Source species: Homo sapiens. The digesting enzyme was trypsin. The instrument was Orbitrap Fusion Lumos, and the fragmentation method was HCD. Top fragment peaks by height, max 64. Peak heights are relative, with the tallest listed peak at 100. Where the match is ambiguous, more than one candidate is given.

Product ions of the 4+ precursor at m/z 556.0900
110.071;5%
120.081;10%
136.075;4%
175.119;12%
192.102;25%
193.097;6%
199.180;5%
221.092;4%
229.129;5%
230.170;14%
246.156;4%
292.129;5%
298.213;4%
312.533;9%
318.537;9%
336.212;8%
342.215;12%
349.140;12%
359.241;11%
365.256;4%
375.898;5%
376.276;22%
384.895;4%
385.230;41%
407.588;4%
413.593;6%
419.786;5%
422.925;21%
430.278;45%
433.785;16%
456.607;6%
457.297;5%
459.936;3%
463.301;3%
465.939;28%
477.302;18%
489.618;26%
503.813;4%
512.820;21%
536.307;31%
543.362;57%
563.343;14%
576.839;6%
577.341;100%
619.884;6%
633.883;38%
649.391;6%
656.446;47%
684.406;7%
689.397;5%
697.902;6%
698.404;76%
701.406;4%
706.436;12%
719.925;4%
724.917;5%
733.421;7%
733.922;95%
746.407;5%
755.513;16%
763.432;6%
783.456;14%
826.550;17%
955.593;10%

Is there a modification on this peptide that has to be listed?
Yes. Reportable: a TMT 6/10/11-plex tag on the N-terminus and a TMT 6/10/11-plex tag on K1.

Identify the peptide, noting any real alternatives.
{"[+229.1629]-K[+229.1629]AAHSAELEAVLLALAR": "confident"}

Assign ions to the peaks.
577.34 b7++ | 733.92 b10++ | 698.40 b9++ | 543.36 y5+ | 656.45 y6+ | 430.28 y4+ | 385.23 b7+++ | 633.88 b8++ | 465.94 b9+++ | 489.62 b10+++ | 512.82 b6++ | 422.93 b8+++ | 477.30 b5++ | 826.55 y8+ | 755.51 y7+ | 433.79 b4++ | 783.46 b11++ | 230.17 tag ion | 175.12 y1+ | 342.22 b6+++ | 359.24 y3+ | 955.59 y9+ | 318.54 b5+++ | 229.13 y2-NH3+ | 724.92 b10-H2O++ | 110.07 imm H | 689.40 b9-H2O++ | 298.21 internal-LLA | 246.16 y2+ | 503.81 b6-H2O++ | 365.26 b3++

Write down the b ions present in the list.
b3, b4, b5, b6, b7, b8, b9, b10 and b11.

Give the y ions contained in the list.
y1, y2, y3, y4, y5, y6, y7, y8 and y9.

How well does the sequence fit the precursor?
Calculated m/z: 556.0913; error: -2.3 ppm.

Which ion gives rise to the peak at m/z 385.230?
It is b7+++ at m/z 385.230: the first 7 residues (KAAHSAE), charge 3+.